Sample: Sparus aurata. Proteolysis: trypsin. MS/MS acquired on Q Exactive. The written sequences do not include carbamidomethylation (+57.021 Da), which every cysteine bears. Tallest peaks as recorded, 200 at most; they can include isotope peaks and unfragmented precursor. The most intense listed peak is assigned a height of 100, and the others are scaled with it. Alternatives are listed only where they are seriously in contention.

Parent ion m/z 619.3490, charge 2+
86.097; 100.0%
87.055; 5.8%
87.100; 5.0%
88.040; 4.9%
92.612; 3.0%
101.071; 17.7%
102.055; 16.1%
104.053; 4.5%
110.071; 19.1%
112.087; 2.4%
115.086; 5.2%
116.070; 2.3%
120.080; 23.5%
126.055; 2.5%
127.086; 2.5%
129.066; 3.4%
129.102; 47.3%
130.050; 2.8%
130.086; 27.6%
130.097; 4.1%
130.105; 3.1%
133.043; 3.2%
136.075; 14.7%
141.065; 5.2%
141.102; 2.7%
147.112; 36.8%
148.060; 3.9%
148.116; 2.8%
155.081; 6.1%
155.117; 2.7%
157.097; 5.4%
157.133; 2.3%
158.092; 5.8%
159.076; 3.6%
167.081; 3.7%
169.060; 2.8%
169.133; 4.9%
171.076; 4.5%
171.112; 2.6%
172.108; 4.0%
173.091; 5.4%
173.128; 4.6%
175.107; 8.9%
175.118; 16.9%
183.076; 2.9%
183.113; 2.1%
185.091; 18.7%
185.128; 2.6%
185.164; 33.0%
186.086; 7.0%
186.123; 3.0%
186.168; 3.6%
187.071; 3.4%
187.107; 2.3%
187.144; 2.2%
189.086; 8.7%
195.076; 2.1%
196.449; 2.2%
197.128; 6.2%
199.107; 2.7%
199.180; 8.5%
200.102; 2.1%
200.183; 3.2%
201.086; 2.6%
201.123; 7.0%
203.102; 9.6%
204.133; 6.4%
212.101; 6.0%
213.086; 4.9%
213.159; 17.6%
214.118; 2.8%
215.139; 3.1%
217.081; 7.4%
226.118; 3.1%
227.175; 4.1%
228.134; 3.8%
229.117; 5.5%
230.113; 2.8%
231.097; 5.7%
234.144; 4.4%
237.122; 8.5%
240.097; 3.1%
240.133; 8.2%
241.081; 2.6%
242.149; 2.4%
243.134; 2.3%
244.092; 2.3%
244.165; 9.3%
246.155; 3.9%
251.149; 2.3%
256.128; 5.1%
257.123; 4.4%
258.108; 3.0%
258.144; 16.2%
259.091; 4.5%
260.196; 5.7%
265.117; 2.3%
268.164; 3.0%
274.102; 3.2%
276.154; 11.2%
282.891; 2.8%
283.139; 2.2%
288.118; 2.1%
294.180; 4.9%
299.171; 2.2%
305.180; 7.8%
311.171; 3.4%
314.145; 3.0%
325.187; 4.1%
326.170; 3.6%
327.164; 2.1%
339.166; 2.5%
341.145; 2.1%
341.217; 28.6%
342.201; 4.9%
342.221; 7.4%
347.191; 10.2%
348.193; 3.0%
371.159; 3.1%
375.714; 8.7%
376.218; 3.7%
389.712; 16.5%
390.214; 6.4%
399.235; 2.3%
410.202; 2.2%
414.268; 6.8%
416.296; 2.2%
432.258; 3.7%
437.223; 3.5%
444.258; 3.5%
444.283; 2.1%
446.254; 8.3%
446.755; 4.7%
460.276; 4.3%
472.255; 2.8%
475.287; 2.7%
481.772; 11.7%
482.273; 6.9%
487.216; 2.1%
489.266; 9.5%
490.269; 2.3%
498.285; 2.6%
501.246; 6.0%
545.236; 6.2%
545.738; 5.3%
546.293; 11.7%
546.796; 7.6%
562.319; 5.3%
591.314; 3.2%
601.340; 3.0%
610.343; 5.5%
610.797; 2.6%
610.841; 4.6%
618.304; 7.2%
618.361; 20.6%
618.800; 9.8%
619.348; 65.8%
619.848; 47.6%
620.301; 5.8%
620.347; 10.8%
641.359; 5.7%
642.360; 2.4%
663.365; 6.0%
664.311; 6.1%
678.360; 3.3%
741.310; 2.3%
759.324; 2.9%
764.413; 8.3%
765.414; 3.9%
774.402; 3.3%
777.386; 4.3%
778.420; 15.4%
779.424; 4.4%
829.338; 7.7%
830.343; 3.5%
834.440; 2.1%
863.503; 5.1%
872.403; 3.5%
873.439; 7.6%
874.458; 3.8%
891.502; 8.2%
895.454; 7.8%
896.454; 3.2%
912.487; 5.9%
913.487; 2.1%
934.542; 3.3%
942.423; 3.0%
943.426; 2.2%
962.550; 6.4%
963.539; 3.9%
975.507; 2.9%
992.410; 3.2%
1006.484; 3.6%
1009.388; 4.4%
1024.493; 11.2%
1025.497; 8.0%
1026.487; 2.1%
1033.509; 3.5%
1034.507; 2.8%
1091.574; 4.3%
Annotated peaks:
86.097 imm(L/I)
619.348 prec++
619.848 prec++ iso1
129.102 y1-H2O
147.112 y1
130.086 y1-NH3
110.071 imm(H)
389.712 b6++
258.144 y2-H2O
102.055 imm(E)
778.420 b6
481.772 b8++
546.293 b9++
276.154 y2
620.347 prec++ iso2
347.191 y3
446.254 b7++
891.502 b7
546.796 b9++ iso1
482.273 b8++ iso1
390.214 b6++ iso1
641.359 b5
610.343 prec-H2O++
863.503 a7
87.100 imm(L/I) iso1
446.755 b7++ iso1
610.841 prec-H2O++ iso1
779.424 b6 iso1
460.276 y4
1091.574 b9
215.139 a2
348.193 y3 iso1
148.116 y1 iso1
498.285 y8++
642.360 b5 iso1
112.087 imm(R-NH3)
399.235 b3
243.134 b2
299.171 y5++
Best candidate: LERLEHLAEK
Probability: 99%
PTMs: none | Elemental formula: C54H92N16O17 | Calculated mass: 1236.6826 Da | Precursor error: +0.7 ppm | Intensity explained: 40% | Backbone bonds with an ion: 7 of 9 | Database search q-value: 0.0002 | Neutral mass: 1236.683 Da | Order taken from the database: L1-E2, L4-E5